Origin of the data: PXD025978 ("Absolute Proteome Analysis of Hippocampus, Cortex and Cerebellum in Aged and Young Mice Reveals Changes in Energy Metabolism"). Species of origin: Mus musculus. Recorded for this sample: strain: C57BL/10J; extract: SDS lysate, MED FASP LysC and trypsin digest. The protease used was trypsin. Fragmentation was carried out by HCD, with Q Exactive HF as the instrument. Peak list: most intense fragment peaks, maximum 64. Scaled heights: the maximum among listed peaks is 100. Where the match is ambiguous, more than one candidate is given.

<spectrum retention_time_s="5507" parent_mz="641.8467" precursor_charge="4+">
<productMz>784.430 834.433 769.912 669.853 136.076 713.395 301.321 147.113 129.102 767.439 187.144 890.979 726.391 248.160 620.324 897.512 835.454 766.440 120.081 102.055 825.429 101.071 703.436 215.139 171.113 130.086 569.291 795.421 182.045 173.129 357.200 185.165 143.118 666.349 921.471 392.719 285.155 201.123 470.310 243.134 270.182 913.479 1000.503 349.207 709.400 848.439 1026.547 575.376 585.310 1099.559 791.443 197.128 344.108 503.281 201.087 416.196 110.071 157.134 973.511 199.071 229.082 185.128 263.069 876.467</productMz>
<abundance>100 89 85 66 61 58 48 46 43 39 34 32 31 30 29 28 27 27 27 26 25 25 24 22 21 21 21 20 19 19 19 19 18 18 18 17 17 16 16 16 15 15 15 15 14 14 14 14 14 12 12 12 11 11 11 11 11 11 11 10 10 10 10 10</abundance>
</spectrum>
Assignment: IRTVQDALESLVARESVQGYTTK (98%)
PTMs: none
Elemental formula: C110H186N32O38
Theoretical neutral mass: 2563.3606 Da
Error: -1.1 ppm
Matched intensity: 66%
Cleavages seen: 12 of 22
Protein: Ubiquitin carboxyl-terminal hydrolase 10 (Usp10, P52479)
Taxon: Mus musculus
Order not fixed by the main ion series: I1-V4, Q5-D6, A13-Q18, G19-Y20
Explained peaks: 101.071 = imm(Q), 102.055 = imm(E), 129.102 = y1-H2O, 130.086 = y1-NH3, 136.076 = imm(Y), 143.118 = int(VA-CO), 147.113 = y1, 157.134 = int(AL-CO), 171.113 = int(VA), 173.129 = int(TV-CO), 185.128 = int(AL), 201.123 = int(TV), 215.139 = int(LE-CO), 243.134 = int(LE), 248.160 = y2, 285.155 = int(VQG), 349.207 = y3, 357.200 = b6^2+, 392.719 = b7^2+, 470.310 = b4, 569.291 = y5, 620.324 = y11^2+, 669.853 = y12^2+, 713.395 = b6, 726.391 = y13^2+, 769.912 = y14^2+, 784.430 = b7, 825.429 = y15-H2O^2+, 834.433 = y15^2+, 876.467 = b16-NH3^2+, 890.979 = y16^2+, 897.512 = b8, 1026.547 = b9